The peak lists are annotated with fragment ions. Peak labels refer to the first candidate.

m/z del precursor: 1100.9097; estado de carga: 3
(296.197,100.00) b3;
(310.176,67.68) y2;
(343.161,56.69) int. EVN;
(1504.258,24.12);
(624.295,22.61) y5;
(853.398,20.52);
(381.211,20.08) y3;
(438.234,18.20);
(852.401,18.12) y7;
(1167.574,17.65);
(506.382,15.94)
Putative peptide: VPVPTGSIVDLTLITDRENLTVDEVNEAYK
Reliability: about even, 60%
Runners-up: none of these [about even, 40%]
Observed mass: 3299.707 Da

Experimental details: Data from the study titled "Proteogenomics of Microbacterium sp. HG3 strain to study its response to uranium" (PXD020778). The sample derives from Microbacterium sp. Conditions of this sample: strain: HG3. The proteins underwent trypsin digestion. The data come from Q Exactive HF.